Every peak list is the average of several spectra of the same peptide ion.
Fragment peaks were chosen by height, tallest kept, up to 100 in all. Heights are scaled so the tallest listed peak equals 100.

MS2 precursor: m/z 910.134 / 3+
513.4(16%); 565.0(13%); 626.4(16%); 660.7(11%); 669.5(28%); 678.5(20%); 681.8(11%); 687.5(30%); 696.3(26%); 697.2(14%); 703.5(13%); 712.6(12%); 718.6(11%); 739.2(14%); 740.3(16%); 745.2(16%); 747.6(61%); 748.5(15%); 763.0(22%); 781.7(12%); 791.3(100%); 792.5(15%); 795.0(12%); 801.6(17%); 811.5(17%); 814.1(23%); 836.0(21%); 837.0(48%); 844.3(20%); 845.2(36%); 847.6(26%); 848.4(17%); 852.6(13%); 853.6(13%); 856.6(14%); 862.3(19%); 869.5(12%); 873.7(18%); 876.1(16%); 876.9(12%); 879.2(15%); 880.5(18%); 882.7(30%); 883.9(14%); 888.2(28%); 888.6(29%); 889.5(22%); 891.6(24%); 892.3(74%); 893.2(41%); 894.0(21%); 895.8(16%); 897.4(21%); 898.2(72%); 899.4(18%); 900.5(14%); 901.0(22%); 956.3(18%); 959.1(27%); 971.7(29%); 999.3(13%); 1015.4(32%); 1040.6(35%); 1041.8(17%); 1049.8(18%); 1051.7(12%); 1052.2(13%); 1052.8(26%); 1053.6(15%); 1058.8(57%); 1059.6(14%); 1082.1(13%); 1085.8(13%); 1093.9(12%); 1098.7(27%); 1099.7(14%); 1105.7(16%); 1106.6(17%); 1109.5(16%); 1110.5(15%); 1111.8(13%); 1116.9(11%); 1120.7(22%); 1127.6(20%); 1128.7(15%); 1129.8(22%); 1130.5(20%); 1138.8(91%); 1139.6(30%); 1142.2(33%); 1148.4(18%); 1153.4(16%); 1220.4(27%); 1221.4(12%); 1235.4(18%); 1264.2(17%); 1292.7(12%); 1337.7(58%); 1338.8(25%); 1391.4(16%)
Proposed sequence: DSSYC[+57.0215]SSFTISRPLSPSALIAVEIK (prob. 99%)
Theoretical neutral mass: 2727.3789 Da | Backbone bonds with an ion: 14 of 24 | Protein match: Alpha-1-macroglobulin (A1m, Q63041) | Position in protein: 82-106
Peak assignments: y13(2+) = 669.5; b12(2+) = 696.3; y14(2+) = 747.6; y15(2+) = 791.3; b14(2+) = 801.6; b15(2+) = 845.2; y16(2+) = 847.6; y8 = 856.6; y17(2+) = 898.2; y18(2+) = 971.7; y19(2+) = 1015.4; y10 = 1040.6; y20(2+) = 1058.8; b20(2+) = 1085.8; y11 = 1127.6; y11 iso1 = 1128.7; y21(2+) = 1138.8; b10 = 1148.4; y22(2+) = 1220.4; b11 or b23(2+) = 1235.4; y13 = 1337.7; y13 iso1 = 1338.8

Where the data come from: Sample origin: Rattus norvegicus. Fragmentation method: CID. Expect fragment mass errors of up to 0.5 m/z.